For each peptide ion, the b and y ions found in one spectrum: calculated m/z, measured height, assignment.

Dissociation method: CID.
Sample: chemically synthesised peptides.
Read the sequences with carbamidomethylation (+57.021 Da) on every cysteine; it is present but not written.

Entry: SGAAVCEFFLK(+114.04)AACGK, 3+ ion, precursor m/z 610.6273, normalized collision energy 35
722.839=1.00 y11^2
772.373=0.95 y12^2
807.892=0.92 y13^2
843.411=0.36 y14^2
506.239=0.17 y5
578.303=0.14 y9^2
431.234=0.13 y7^2
504.768=0.13 y8^2
216.098=0.11 b3
287.135=0.11 b4
374.692=0.11 y6^2
386.203=0.10 b5
435.202=0.10 y4
748.377=0.08 y6
871.921=0.08 y15^2
642.824=0.07 y10^2
822.345=0.07 b8
364.165=0.06 y3
546.234=0.06 b6
969.413=0.05 b9
1082.498=0.04 b10
662.821=0.03 b11^2
675.277=0.03 b7
698.340=0.03 b12^2
733.858=0.03 b13^2
813.874=0.03 b14^2
842.385=0.03 b15^2
861.461=0.03 y7
1008.530=0.03 y8
204.134=0.02 y2

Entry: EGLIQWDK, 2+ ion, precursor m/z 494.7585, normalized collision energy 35
576.278=1.00 y4
448.219=0.45 y3
689.362=0.16 y5
262.140=0.09 y2
300.155=0.04 b3
345.184=0.04 y5^2
401.727=0.04 y6^2
147.113=0.02 y1
413.239=0.02 b4
430.237=0.02 y7^2
541.298=0.02 b5
727.377=0.02 b6
802.446=0.02 y6
842.404=0.02 b7
187.071=0.01 b2

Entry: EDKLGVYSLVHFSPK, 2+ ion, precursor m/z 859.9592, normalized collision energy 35
1077.573=1.00 y9
1233.663=0.78 y11
738.380=0.55 b13^2
737.924=0.38 y13^2
914.509=0.38 y8
615.325=0.32 y5
1346.747=0.26 y12
795.438=0.22 y14^2
714.393=0.21 y6
827.477=0.19 y7
486.256=0.16 b4
642.346=0.16 b6
1176.641=0.15 y10
1475.753=0.14 b13
331.198=0.13 y3
1388.721=0.13 b12
1104.594=0.11 b10
1241.652=0.11 b11
478.266=0.10 y4
673.877=0.10 y12^2
805.409=0.10 b7
786.906=0.09 b14^2
373.172=0.06 b3
543.277=0.05 b5
1005.525=0.05 b9
244.166=0.03 y2
617.335=0.03 y11^2
892.441=0.03 b8
446.724=0.02 b8^2
694.864=0.02 b12^2

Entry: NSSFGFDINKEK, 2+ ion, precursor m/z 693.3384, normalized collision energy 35
592.801=1.00 y10^2
950.494=0.96 y8
1097.563=0.49 y9
636.317=0.46 y11^2
631.377=0.45 y5
746.404=0.34 y6
549.285=0.30 y9^2
893.473=0.25 y7
1184.595=0.24 y10
518.293=0.21 y4
1239.564=0.17 b11
755.299=0.13 b7
475.751=0.08 y8^2
202.082=0.07 b2
276.155=0.06 y2
404.250=0.06 y3
640.273=0.06 b6
1110.521=0.06 b10
289.114=0.03 b3
373.706=0.03 y6^2
493.204=0.03 b5
620.286=0.03 b11^2
868.384=0.03 b8
982.427=0.03 b9
447.240=0.01 y7^2
555.764=0.01 b10^2

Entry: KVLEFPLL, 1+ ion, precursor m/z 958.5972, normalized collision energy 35
617.366=1.00 b5
827.503=0.54 b7
489.307=0.21 y4
342.239=0.14 y3
714.419=0.08 b6
470.297=0.07 b4
618.350=0.06 y5
731.434=0.04 y6
830.502=0.03 y7
341.255=0.02 b3

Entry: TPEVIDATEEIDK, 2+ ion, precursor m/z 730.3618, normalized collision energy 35
1033.505=1.00 y9
920.421=0.90 y8
679.838=0.40 y12^2
427.219=0.30 b4
805.394=0.30 y7
1132.573=0.28 y10
328.150=0.20 b3
1261.616=0.16 y11
540.303=0.15 b5
655.330=0.14 b6
633.309=0.11 y5
504.266=0.10 y4
734.357=0.06 y6
262.140=0.05 y2
375.224=0.05 y3
1085.500=0.04 b10
1198.584=0.04 b11
631.312=0.03 y11^2
956.457=0.03 b9
1313.611=0.03 b12
827.415=0.02 b8
517.256=0.01 y9^2

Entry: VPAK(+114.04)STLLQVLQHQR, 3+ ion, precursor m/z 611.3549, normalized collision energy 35
568.295=1.00 y4
681.379=1.00 y5
661.881=0.80 y11^2
818.468=0.73 y13^2
780.448=0.67 y6
440.236=0.60 y3
782.950=0.60 y12^2
866.995=0.47 y14^2
526.809=0.33 b9^2
303.178=0.27 y2
511.299=0.27 y8^2
811.467=0.27 b7
908.506=0.27 y7
341.193=0.20 y5^2
510.303=0.20 b4
576.343=0.20 b10^2
765.444=0.20 b13^2
924.551=0.20 b8
1052.610=0.20 b9
390.727=0.13 y6^2
454.757=0.13 y7^2
597.336=0.13 b5
829.473=0.13 b14^2
268.166=0.07 b3
462.779=0.07 b8^2
632.885=0.07 b11^2

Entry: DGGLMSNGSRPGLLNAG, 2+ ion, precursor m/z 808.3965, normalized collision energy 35
975.431=1.00 b10
641.362=0.88 y7
770.880=0.65 b16^2
735.362=0.22 b15^2
1142.591=0.21 y12
1242.590=0.13 b13
1355.674=0.13 b14
941.516=0.12 y10
1055.559=0.09 y11
797.463=0.08 y8
1273.632=0.08 y13
678.340=0.06 b14^2
750.883=0.05 y16^2
343.161=0.04 b4
374.203=0.04 y4
474.202=0.04 b5
637.320=0.04 y13^2
884.495=0.04 y9
561.234=0.03 b6
675.277=0.03 b7
693.862=0.03 y14^2
722.372=0.03 y15^2
261.119=0.02 y3
732.298=0.02 b8
1129.505=0.02 b12
571.799=0.01 y12^2
621.798=0.01 b13^2

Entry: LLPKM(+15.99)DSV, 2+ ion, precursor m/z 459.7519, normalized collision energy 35
692.328=1.00 y6
346.668=0.89 y6^2
227.175=0.33 b2
401.212=0.04 b7^2
801.417=0.02 b7

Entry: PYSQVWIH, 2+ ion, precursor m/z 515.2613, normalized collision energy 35
769.399=1.00 y6
261.123=0.28 b2
455.240=0.26 y3
874.446=0.19 b7
575.282=0.17 b5
156.077=0.15 y1
554.309=0.14 y4
932.462=0.14 y7
761.362=0.12 b6
348.155=0.10 b3
476.214=0.10 b4
269.161=0.09 y2
682.367=0.08 y5
466.735=0.04 y7^2

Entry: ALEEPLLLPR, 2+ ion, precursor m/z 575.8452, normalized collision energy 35
708.477=1.00 y6
385.256=0.60 y3
443.214=0.46 b4
766.435=0.41 b7
879.519=0.38 b8
272.172=0.36 y2
966.562=0.32 y8
837.519=0.29 y7
483.785=0.28 y8^2
185.128=0.11 b2
314.171=0.11 b3
354.742=0.08 y6^2
498.340=0.08 y4
653.350=0.06 b6
540.266=0.04 b5
611.424=0.03 y5
175.119=0.02 y1
419.263=0.02 y7^2

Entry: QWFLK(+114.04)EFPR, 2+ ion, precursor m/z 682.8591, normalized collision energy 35
548.283=1.00 y4
547.277=0.69 b7^2
790.421=0.47 y5
272.172=0.45 y2
525.790=0.45 y7^2
419.240=0.39 y3
903.505=0.24 y6
1050.573=0.24 y7
618.830=0.18 y8^2
452.256=0.16 y6^2
575.298=0.13 b4
1093.547=0.11 b7
462.214=0.09 b3
817.436=0.08 b5
315.145=0.06 b2
946.478=0.05 b6
395.714=0.04 y5^2
595.803=0.04 b8^2
1190.599=0.04 b8
409.221=0.03 b5^2
1236.652=0.03 y8
473.743=0.01 b6^2

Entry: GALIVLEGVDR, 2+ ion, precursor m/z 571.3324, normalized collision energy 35
446.236=1.00 y4
787.431=0.76 y7
696.429=0.70 b7
688.362=0.67 y6
454.302=0.54 b5
355.234=0.31 b4
242.150=0.21 b3
290.146=0.19 y2
852.519=0.19 b9
389.214=0.15 y3
900.515=0.15 y8
753.451=0.13 b8
507.303=0.11 y9^2
175.119=0.05 y1
450.761=0.05 y8^2
967.546=0.05 b10
575.278=0.02 y5
542.822=0.01 y10^2

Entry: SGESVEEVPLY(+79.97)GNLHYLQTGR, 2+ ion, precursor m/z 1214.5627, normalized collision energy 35
1611.768=1.00 y13
1158.601=0.20 y10
874.453=0.16 y7
737.394=0.15 y6
806.388=0.15 y13^2
1514.715=0.15 y12
1710.836=0.10 y14
574.331=0.09 y5
817.357=0.09 b8
855.922=0.07 y14^2
1401.631=0.06 y11
718.289=0.05 b7
987.537=0.05 y8
1691.731=0.05 b15
461.247=0.04 y4
984.964=0.04 y16^2
1101.580=0.04 y9
1854.795=0.04 b16
1034.499=0.03 y17^2
1078.015=0.03 y18^2
1967.879=0.03 b17
1968.922=0.03 y16
701.319=0.02 y11^2
920.443=0.02 y15^2
1142.536=0.02 y19^2
1270.524=0.02 b11
1554.672=0.02 b14
460.204=0.01 b5
589.246=0.01 b6
757.861=0.01 y12^2
1027.494=0.01 b10
1171.047=0.01 y20^2